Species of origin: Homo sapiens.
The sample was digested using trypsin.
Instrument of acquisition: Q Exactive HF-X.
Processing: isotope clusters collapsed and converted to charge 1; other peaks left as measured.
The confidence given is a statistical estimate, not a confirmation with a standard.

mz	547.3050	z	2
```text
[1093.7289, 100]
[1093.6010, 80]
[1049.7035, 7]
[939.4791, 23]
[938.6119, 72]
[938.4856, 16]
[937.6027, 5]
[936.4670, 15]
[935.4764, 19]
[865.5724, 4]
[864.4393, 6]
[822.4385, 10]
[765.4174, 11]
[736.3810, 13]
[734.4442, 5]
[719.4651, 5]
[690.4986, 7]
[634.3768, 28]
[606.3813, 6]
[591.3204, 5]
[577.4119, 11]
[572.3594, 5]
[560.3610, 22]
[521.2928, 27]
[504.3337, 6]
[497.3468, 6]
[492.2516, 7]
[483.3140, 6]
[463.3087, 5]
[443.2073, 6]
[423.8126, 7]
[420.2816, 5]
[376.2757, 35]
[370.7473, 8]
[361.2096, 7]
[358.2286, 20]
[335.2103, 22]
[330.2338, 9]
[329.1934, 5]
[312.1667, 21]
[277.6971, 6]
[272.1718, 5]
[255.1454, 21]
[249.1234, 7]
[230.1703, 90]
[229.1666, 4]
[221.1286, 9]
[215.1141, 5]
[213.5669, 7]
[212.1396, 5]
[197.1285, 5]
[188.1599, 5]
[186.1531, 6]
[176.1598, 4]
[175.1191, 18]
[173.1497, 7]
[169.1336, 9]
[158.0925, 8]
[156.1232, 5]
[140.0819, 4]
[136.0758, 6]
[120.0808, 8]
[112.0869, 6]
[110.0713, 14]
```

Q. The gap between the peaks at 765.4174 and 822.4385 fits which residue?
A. The peaks are 57.0211 apart, matching glycine (G) with residue mass 57.0215.

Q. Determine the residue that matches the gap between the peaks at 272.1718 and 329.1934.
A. Gap 57.0216: glycine (G), residue mass 57.0215.

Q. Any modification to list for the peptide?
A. Yes, it carries a TMT 6/10/11-plex tag on the N-terminus.

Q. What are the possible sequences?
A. (tmt)-QYLMGPR
Reliability: confident

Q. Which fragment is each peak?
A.
ion	m/z
immonium R-NH3	112.09
immonium Y	136.08
y(1)-NH3	158.09
y(1)	175.12
whole tag	230.17
y(2)-NH3	255.15
y(2)	272.17
y(3)-NH3	312.17
y(3)	329.19
a(1)	330.23
b(1)	358.23
y(4)-NH3	443.21
b(2)	521.29
a(3)	606.38
b(3)	634.38
y(6)	736.38
b(4)	765.42
b(5)	822.44
parent	1093.60

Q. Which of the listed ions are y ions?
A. y1, y2, y3 and y6.